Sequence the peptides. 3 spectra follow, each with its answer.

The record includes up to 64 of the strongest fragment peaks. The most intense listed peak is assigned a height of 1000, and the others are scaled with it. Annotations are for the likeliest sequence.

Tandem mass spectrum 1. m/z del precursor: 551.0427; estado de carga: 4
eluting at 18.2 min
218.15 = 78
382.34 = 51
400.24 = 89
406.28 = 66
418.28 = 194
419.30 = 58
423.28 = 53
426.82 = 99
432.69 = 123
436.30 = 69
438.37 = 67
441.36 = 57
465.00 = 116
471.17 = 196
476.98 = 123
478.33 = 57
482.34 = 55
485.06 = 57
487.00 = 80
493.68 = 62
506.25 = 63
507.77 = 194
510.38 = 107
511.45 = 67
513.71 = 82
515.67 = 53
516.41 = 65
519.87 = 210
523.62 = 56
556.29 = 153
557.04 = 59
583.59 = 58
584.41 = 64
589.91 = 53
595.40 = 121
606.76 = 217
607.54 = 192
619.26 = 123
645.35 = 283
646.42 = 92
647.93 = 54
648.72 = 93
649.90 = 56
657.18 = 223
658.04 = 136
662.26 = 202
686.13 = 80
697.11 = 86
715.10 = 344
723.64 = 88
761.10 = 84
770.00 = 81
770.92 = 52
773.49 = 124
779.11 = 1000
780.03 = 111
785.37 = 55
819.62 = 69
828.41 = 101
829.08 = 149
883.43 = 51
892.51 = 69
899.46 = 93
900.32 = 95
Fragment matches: y2 +AK at 218.15, y4 +AE at 418.28, y6 +VQ at 645.35, y7 +Q at 773.49, b5 at 584.41, b9(2+) at 478.33, b12(2+) +GVT at 606.76, b14(2+) +TD at 715.10, b15(2+) +Q at 779.11, b15(3+) at 519.87, b16(2+) +V at 828.41, b17(2+) +Q at 892.51, b18(3+) +A at 619.26, b19(3+) +E at 662.26, y4-18 at 400.24, b3-17 at 382.34, b4-18 at 438.37, b15-18(2+) at 770.00, y4+i at 419.30, y6+i at 646.42
Proposed peptide: LREGKQVGSGVTTDQVQAEAK
Confidence: firm
Other candidates: none found
Precursor error: -1.4 ppm

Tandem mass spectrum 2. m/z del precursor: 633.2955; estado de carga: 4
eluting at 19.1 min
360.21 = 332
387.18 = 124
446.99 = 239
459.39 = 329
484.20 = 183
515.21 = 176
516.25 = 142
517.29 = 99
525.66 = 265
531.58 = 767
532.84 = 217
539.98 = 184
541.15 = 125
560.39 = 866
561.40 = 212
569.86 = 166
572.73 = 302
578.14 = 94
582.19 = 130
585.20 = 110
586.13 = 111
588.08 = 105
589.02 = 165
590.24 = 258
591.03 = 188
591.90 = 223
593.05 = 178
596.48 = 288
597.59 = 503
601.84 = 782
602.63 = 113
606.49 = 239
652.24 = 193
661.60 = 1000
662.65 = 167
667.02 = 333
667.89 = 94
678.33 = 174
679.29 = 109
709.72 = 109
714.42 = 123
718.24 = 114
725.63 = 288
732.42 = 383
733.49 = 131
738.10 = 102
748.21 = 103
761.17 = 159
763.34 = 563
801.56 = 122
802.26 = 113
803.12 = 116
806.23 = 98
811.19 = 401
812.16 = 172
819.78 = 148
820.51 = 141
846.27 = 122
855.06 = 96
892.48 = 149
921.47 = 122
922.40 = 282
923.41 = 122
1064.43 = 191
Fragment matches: y3 +GKR at 360.21, y4 +V at 459.39, y5 +T at 560.39, y7 +TA at 732.42, y8 +C(cam) at 892.48, y11(2+) +TGE at 590.24, y13(2+) +AA at 661.60, y14(2+) +K at 725.63, y15(2+) +A at 761.17, y16(3+) +A at 531.58, y19(3+) +YKD at 667.02, y21(3+) +C(cam)E at 763.34, b15(2+) at 819.78, y7-18 at 714.42, b4-18 at 515.21, b6-18 at 806.23, b9-17 or y20(2+) at 1064.43, y5+i at 561.40, y7+i at 733.49
Proposed peptide: QDC(cam)EYKDAAKAATGEC(cam)TATVGKR
Confidence: firm
Other candidates: none found
Precursor error: -2.3 ppm

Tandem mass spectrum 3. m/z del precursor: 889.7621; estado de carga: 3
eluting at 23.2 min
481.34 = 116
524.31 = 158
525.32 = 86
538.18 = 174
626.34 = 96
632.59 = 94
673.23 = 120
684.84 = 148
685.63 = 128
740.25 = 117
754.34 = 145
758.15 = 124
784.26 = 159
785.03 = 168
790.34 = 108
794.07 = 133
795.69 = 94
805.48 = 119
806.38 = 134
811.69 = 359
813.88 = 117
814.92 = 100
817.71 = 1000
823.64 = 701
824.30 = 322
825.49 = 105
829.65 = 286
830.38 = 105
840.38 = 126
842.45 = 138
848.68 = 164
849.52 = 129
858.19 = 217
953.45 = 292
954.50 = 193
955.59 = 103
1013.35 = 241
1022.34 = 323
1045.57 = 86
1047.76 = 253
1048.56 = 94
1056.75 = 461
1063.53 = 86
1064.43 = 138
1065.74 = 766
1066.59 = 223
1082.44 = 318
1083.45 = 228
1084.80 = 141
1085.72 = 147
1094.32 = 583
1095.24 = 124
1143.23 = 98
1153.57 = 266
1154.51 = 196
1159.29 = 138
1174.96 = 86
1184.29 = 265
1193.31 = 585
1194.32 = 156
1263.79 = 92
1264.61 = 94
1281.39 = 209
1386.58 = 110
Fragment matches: y5 at 538.18, y7 +ES at 754.34, y9 +AK at 953.45, y10 +E at 1082.44, y11 +A at 1153.57, y12 +Q at 1281.39, y21(2+) at 1063.53, b9 at 842.45, b14 at 1386.58, b15(2+) +Q at 758.15, b17(2+) +AE at 858.19, b20(2+) +AKE at 1022.34, b21(2+) +S at 1065.74, b22(2+) +G at 1094.32, b24(2+) +PT at 1193.31, y10-18 at 1064.43, b9-18 at 824.30, b14-18(2+) at 684.84, b21-18(2+) at 1056.75, b9-18+i at 825.49, y9+i at 954.50, y10+i at 1083.45, y11+i at 1154.51
Proposed peptide: EGKQVGSGVTTDQVQAEAKESGPTTY
Confidence: good
Other candidates: none found
Precursor error: -1.0 ppm

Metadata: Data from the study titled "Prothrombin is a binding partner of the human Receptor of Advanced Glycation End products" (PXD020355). organism=Homo sapiens. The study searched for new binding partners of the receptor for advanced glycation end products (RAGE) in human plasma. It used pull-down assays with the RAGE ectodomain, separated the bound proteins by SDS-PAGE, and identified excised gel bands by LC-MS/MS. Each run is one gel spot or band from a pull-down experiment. The sample: material: plasma; extract: pull-down eluate, SDS-PAGE gel band, trypsin and chymotrypsin in-gel digest; fraction: gel spot 38. The proteins underwent chymotrypsin digestion. Mass spectrometer LTQ Orbitrap, fragmentation CID. Fragment tolerance: 0.5 m/z.